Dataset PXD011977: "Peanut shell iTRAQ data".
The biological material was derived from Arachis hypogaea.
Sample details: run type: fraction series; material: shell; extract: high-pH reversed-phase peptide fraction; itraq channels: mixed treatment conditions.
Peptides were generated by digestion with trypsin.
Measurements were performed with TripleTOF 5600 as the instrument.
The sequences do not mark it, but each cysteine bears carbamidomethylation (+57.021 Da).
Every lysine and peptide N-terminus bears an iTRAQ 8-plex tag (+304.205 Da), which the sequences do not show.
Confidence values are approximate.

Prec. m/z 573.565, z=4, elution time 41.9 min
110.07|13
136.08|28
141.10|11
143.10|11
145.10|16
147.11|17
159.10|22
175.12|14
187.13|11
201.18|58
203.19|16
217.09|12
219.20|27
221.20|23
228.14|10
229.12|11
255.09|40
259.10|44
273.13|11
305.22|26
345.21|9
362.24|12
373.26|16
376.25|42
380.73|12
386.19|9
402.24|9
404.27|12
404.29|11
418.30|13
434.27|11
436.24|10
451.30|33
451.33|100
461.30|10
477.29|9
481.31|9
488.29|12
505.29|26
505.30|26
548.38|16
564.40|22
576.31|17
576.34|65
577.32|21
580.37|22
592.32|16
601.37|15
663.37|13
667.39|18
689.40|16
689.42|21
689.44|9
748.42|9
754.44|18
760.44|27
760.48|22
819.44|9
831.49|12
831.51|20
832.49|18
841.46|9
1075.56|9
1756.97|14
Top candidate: AEALAALNSAFSSSSEK
Confidence: 99%
Could also be: none found
Modifications: only the fixed ones
Elemental formula: C85[13C]14H163N25[15N]2O34
Theoretical neutral mass: 2290.2266 Da
Intensity explained: 30%
Bond coverage: 12 of 16
Marked peaks: 376.25 is b1, 451.33 is y1, 477.29 is a2, 505.29 is b2, 576.34 is b3, 580.37 is y2, 667.39 is y3, 689.40 is b4, 754.44 is y4, 760.44 is b5, 831.49 is b6, 841.46 is y5, 1075.56 is y7